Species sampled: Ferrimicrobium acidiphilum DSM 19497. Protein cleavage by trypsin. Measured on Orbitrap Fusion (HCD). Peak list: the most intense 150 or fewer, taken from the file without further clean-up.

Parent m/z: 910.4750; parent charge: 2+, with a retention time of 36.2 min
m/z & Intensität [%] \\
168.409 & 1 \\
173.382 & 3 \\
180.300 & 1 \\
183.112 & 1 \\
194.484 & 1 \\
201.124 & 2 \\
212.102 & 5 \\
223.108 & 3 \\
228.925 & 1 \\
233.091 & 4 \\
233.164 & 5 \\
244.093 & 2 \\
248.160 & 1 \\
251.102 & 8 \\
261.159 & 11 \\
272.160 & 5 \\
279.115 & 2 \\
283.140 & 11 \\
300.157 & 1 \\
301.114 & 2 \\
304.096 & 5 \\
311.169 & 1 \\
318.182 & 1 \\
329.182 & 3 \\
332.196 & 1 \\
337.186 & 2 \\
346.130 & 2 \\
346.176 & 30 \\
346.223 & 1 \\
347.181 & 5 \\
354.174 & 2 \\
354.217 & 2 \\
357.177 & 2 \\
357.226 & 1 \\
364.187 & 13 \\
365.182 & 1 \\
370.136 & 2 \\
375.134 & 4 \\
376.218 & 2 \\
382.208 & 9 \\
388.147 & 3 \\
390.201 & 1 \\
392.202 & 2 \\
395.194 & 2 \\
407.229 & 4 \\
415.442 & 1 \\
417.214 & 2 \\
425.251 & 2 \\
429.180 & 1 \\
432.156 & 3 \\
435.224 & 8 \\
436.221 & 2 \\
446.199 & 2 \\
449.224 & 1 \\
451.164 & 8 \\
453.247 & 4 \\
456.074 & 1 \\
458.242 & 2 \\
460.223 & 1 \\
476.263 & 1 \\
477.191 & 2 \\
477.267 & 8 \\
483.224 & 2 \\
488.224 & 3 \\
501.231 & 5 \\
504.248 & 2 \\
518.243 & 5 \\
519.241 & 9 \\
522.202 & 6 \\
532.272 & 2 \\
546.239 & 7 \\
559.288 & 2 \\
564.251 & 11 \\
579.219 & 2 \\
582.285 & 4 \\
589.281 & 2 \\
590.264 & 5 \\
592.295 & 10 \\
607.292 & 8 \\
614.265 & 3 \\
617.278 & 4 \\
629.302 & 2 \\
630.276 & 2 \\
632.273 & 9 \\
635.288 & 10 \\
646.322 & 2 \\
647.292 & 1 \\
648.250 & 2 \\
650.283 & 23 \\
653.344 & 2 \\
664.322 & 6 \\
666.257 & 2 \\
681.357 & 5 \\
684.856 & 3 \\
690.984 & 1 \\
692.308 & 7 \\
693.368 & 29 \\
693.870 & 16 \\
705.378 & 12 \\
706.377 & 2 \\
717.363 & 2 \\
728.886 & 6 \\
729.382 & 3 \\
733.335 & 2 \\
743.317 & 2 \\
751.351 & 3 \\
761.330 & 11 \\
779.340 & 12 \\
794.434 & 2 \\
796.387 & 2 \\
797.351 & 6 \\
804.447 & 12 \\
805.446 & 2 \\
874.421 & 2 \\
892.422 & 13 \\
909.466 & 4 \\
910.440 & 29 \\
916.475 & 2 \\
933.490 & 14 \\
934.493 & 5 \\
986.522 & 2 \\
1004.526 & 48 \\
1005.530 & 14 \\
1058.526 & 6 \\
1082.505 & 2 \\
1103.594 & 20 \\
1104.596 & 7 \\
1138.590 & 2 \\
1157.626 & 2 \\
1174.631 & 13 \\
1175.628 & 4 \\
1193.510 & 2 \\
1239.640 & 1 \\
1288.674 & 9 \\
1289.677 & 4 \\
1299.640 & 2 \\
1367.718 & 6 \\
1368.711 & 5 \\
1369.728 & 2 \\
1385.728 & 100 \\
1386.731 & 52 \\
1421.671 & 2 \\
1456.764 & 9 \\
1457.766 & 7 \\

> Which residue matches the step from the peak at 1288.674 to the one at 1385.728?
The peaks are 97.054 apart, matching proline (P) with residue mass 97.053.

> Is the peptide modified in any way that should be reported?
Negative.

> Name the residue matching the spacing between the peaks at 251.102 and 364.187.
The peaks are 113.085 apart, matching leucine or isoleucine (L/I) with residue mass 113.084.

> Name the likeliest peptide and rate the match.
YSLAPNAVAEVIDTQTK (confidence 99%)

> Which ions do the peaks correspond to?
183.112 = int(SL-H2O), 201.124 = int(SL), 212.102 = int(PN), 223.108 = a(2), 233.091 = b(2)-H2O, 248.160 = y(2), 251.102 = b(2), 272.160 = int(SLA), 283.140 = int(APN), 300.157 = int(VAE), 346.176 = b(3)-H2O, 347.181 = b(3)-H2O iso1, 354.174 = int(APNA), 364.187 = b(3), 376.218 = y(3), 382.208 = int(PNAV), 407.229 = a(4), 417.214 = b(4)-H2O, 435.224 = b(4), 453.247 = int(PNAVA), 458.242 = y(8)-H2O++, 477.267 = y(4), 532.272 = b(5), 582.285 = int(PNAVAE), 592.295 = y(5), 646.322 = b(6), 684.856 = y(13)-NH3++, 693.368 = y(13)++, 693.870 = y(13)++ iso1, 705.378 = y(6), 706.377 = y(6) iso1, 717.363 = b(7), 728.886 = y(14)++, 729.382 = y(14)++ iso1, 804.447 = y(7), 805.446 = y(7) iso1, 933.490 = y(8), 934.493 = y(8) iso1, 986.522 = y(9)-H2O, 1004.526 = y(9), 1005.530 = y(9) iso1, 1103.594 = y(10), 1104.596 = y(10) iso1, 1174.631 = y(11), 1175.628 = y(11) iso1, 1288.674 = y(12), 1289.677 = y(12) iso1, 1367.718 = y(13)-H2O, 1368.711 = y(13)-H2O iso1, 1385.728 = y(13), 1386.731 = y(13) iso1, 1456.764 = y(14), 1457.766 = y(14) iso1

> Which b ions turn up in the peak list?
b2, b3, b4, b5, b6 and b7.

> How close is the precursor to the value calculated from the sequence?
theoretical_mz=910.4754; error=-0.5 ppm.

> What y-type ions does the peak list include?
y2, y3, y4, y5, y6, y7, y8, y9, y10, y11, y12, y13 and y14.